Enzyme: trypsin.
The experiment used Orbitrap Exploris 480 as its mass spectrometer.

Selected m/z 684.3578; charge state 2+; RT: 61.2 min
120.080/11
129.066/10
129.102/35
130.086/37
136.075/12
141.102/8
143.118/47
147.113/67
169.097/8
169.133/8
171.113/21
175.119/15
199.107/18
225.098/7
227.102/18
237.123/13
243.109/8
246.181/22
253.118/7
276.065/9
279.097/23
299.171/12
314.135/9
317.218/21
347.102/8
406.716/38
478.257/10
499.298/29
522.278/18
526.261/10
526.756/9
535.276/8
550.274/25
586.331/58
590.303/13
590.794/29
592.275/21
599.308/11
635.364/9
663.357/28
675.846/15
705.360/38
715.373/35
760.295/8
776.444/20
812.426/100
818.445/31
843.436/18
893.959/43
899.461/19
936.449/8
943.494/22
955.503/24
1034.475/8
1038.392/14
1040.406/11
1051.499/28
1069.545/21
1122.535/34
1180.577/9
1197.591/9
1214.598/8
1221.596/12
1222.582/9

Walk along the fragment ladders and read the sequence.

The precursor is at m/z 684.3578, its charge is 2+, and its neutral mass is 1366.701 Da.

y series | from C-terminus | start H2O + H+ (19.018):
y1 147.113: +128.095 = K
y2 246.181: +99.068 = V
y3 317.218: +71.037 = A
y5 592.275: +275.057 = a gap that fits C(+57.02) + D (order open)
y6 705.360: +113.085 = L/I
y7 818.445: +113.085 = L/I
y8 955.503: +137.058 = H
y9 1069.545: +114.042 = N
Taking the last y ion from MH+ leaves 298.16 = an unassigned stretch

b-ion ladder, read starting at the N-terminus, from a single proton (1.007):
b2 171.113: +170.106 = a gap that fits A + V, or G + L/I (order open)
b3 299.171: +128.058 = Q
b5 550.274: +251.103 = a gap that fits H + N (order open)
b6 663.357: +113.083 = L/I
b7 776.444: +113.087 = L/I
b9 1051.499: +275.055 = a gap that fits C(+57.02) + D (order open)
b10 1122.535: +71.036 = A
b11 1221.596: +99.061 = V
MH+ less water exceeds the last b ion by 128.10, corresponding to K

These singly charged ions give only part of the sequence: (170.106 Da)QNHLL(275.055 Da)AVK. Mass does not tell L from I, so L stands for either.

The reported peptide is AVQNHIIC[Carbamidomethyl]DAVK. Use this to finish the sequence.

- AV: calculated 170.106, observed 170.106
- C[Carbamidomethyl]D: calculated 275.058, observed 275.055
Its calculated mass is 1366.703 Da, and the precursor gives 1366.701.

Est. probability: 99%
Marked peaks:
y(1): 147.11
a(2): 143.12
y(6): 705.36
y(1)-NH3: 130.09
y(1)-H2O: 129.10
b(10): 1122.54
y(7): 818.45
y(10)-NH3^2: 590.79
b(6): 663.36
b(9): 1051.50
b(5): 550.27
y(8): 955.50
y(2): 246.18
y(5): 592.28
y(3): 317.22
y(9): 1069.55
b(2): 171.11
b(7): 776.44
a(5): 522.28
precursor-NH3^2: 675.85
y(10)-H2O^2: 590.30
b(3): 299.17
b(11): 1221.60
y(10)^2: 599.31
y(8)^2: 478.26
a(6): 635.36
y(10)-NH3: 1180.58
internal-C[Carbamidomethyl]D: 276.07
y(9)^2: 535.28
internal-QN: 243.11
b(9)-NH3: 1034.48
internal-C[Carbamidomethyl]DA: 347.10